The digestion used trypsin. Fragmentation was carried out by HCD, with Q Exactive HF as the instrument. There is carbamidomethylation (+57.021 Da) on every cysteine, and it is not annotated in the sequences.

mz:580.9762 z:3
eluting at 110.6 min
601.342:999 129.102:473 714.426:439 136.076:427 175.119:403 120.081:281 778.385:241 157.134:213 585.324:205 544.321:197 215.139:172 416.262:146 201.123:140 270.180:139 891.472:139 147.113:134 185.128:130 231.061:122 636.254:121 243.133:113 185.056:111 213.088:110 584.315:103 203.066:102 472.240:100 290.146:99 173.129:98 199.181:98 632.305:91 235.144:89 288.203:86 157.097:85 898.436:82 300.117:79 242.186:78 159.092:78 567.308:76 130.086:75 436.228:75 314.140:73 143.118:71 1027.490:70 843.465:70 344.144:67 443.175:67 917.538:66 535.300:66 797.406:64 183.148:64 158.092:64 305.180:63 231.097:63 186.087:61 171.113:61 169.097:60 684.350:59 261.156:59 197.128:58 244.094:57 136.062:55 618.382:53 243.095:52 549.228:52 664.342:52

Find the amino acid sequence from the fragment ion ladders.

Precursor: m/z 580.9762; charge: 3+; neutral mass: 1739.907 Da.

y series read C-terminus first; origin at water plus a proton (19.018):
y1 175.119: +156.101 = R
y2 288.203: +113.084 = L/I
y3 416.262: +128.059 = Q
y4 544.321: +128.059 = Q
y5 601.342: +57.021 = G
y6 714.426: +113.084 = L/I
y7 843.465: +129.039 = E
MH+ exceeds the last y ion by 897.45, corresponding to unidentified residues

Start at 1.007 (a proton) and follow the b series from the N-terminus:
b2 231.061: +230.054 = possibly D + D
b3 344.144: +113.083 = L/I
b4 472.240: +128.096 = K
b5 585.324: +113.084 = L/I
b7 797.406: +212.082 = a gap that may be D + P (this step gives no order)
b9 1027.490: +230.084 = a gap that may be E + T (this step gives no order)

Between the cleavages of b 797.406 and y 843.465, by the precursor mass: 101.05 = T

These singly charged ions give only part of the sequence: <gap 230.054>LKL<gap 212.082>TELGQQLR. L = Leu or Ile.

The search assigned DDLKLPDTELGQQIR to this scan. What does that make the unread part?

The gap of 230.054 is DD, calculated 230.054.
The gap of 212.082 is PD, calculated 212.080.
Calculated mass 1739.905 Da; observed 1739.907 Da.

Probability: 0.99
Identified fragments: y1-NH3 at 158.09, y1 at 175.12, a2 at 203.07, b2 at 231.06, y2 at 288.20, b3 at 344.14, y3 at 416.26, PDTE internal at 443.18, b4 at 472.24, y4 at 544.32, y5-NH3 at 584.32, b5 at 585.32, y5 at 601.34, y6 at 714.43, b7 at 797.41, y7 at 843.47, b9 at 1027.49